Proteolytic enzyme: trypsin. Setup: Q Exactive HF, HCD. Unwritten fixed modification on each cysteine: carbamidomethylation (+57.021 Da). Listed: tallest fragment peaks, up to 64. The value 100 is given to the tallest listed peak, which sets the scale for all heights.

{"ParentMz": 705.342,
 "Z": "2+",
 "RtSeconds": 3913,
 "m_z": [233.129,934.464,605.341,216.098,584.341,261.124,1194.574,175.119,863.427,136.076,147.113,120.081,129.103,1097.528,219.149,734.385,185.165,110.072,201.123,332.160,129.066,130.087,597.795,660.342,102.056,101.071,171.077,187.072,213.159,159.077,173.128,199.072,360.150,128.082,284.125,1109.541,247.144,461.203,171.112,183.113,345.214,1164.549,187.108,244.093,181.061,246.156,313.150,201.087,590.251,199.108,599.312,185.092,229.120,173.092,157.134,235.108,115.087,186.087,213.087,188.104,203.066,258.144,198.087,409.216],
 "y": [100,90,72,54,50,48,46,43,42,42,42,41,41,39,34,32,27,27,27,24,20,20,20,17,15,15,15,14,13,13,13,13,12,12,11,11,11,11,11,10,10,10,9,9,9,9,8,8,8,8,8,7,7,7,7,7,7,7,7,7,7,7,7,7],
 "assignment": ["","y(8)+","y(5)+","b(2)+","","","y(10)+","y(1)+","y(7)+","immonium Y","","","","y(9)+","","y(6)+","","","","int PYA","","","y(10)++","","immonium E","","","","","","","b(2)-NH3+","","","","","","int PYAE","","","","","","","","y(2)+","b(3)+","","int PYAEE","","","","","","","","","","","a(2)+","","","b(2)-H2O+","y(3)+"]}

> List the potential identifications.
TNPYAEEPVYAR
Confidence: near certain
Competing matches: none in contention

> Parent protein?
NADH-ubiquinone oxidoreductase 75 kDa subunit, mitochondrial (nuo-5, Q9N4Y8, Caenorhabditis elegans), residues 717 to 728.

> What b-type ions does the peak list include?
b2 and b3.